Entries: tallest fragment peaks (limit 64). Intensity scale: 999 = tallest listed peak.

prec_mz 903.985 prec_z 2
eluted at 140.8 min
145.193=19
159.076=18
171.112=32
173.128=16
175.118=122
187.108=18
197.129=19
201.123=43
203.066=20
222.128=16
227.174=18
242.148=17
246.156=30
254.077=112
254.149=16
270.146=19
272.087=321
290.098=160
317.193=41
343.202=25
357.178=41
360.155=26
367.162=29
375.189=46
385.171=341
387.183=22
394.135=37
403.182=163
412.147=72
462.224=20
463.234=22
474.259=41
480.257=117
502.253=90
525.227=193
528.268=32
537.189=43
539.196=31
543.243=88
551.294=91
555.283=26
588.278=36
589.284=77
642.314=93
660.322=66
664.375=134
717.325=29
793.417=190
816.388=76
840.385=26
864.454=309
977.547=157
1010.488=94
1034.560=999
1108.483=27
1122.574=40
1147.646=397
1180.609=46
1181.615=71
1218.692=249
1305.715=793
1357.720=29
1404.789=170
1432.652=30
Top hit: DSSLVSAIGLAELAYAAR
How sure: confident, 99%
PTMs: none; Molecular formula: C79H131N21O27; Intensity explained: 79%; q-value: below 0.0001; Residues the ladder does not order: D1-S2
Matched peaks:
ion	m/z
y1	175.118
y2	246.156
y3	317.193
y4	480.257
y5	551.294
y6	664.375
y7	793.417
y8	864.454
y9	977.547
y10	1034.560
y11	1147.646
y12	1218.692
y13	1305.715
y14	1404.789
b2	203.066
b3	290.098
b4	403.182
b5	502.253
b6	589.284
b7	660.322
y4-NH3	463.234
b3-H2O	272.087
b4-H2O	385.171
b7-H2O	642.314
a4	375.189
a5	474.259
int. SA	159.076
int. IG	171.112
int. SL-CO	173.128
int. VS	187.108
int. SL	201.123
int. AIG	242.148

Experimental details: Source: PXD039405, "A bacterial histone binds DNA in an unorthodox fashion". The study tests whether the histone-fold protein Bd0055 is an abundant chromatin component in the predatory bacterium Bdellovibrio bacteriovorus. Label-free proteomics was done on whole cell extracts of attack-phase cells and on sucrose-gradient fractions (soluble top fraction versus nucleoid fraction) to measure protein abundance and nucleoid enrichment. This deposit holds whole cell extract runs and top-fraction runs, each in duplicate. Cleavage enzyme: trypsin. Fragmentation: HCD.